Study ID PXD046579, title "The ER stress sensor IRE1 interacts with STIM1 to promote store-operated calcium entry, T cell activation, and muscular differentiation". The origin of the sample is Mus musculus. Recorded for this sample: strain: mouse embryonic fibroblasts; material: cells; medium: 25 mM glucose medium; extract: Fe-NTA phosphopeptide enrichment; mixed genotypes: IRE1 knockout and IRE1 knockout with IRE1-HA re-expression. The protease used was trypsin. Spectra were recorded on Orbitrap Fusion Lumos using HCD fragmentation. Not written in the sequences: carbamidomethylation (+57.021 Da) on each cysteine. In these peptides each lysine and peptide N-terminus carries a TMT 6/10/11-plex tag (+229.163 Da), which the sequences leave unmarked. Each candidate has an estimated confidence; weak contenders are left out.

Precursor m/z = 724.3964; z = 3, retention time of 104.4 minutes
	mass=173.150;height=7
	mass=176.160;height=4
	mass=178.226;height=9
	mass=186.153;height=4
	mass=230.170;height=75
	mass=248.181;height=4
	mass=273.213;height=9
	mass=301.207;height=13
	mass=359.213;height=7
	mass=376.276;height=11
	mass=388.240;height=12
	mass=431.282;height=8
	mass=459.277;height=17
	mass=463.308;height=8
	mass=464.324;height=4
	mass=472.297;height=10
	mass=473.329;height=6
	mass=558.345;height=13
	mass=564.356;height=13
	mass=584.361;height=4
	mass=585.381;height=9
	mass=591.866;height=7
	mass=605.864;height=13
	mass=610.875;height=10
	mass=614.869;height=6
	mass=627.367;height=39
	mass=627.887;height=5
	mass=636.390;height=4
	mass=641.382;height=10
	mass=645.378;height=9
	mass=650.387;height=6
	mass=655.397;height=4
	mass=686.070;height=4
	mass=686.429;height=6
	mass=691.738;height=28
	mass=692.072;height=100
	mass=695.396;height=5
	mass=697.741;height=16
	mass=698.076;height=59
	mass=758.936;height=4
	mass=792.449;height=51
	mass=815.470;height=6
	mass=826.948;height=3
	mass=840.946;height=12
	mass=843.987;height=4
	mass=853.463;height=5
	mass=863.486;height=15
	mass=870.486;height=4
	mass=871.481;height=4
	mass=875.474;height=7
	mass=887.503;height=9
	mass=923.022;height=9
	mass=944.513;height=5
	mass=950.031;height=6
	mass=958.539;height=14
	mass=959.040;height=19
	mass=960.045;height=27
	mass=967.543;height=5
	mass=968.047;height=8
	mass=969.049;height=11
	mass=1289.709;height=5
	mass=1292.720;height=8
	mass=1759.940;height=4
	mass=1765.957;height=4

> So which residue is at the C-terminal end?
Lysine, written K.

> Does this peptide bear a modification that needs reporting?
Yes, the following: phosphorylation on S5.

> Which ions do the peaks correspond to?
- 230.170: cleaved tag
- 273.213: a1
- 301.207: b1
- 376.276: y1
- 388.240: b2
- 431.282: a3
- 459.277: b3
- 463.308: y2
- 558.345: b4
- 564.356: y3
- 584.361: PEK internal
- 605.864: b8-H3PO4(2+)
- 610.875: y7(2+)
- 627.367: b5-H3PO4
- 641.382: b9-H3PO4(2+)
- 655.397: PEKA internal
- 691.738: parent-H3PO4(3+)
- 695.396: y4
- 792.449: y5
- 853.463: b7-H3PO4
- 863.486: y6

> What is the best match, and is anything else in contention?
ASAVS[+79.9663]PEKAPMTSK (prob. 0.99)

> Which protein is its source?
Treacle protein (Tcof1, O08784), residues 1212 to 1225.

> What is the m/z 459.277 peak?
m/z 459.277 corresponds to b3, i.e. the first 3 residues (ASA), charge 1+.